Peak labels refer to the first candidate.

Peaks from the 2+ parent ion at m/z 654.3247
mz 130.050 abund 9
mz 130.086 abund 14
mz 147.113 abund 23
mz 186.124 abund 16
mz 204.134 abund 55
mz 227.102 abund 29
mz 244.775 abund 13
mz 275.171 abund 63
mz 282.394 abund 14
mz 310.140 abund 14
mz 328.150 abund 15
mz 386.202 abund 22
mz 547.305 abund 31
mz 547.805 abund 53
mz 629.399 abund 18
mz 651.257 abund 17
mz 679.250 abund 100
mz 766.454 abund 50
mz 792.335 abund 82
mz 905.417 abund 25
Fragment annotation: b6 = 679.25, b7 = 792.34, y3 = 275.17, y2 = 204.13, y7 = 766.45, y10 2+ = 547.31, int. PE = 227.10, b8 = 905.42, y1 = 147.11, y4-NH3 = 386.20, y6 = 629.40, a6 = 651.26, y2-H2O = 186.12, int. PET = 328.15, int. PET-H2O = 310.14, y1-NH3 = 130.09
Proposed sequence: C[Pyro-carbamidomethyl]APETHLIQAGK [75%]
Precursor neutral mass: 1306.635 Da

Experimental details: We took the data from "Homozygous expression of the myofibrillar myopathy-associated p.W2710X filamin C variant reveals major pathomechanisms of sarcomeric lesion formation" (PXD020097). Sample source (organism): Mus musculus. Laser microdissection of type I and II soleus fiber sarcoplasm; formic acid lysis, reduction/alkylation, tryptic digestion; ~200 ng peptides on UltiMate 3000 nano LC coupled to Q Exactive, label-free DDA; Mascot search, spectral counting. Experimental condition: material: soleus muscle fiber sarcoplasm, laser-microdissected; extract: tryptic digest. Protein cleavage by trypsin. Acquisition was done on Q Exactive.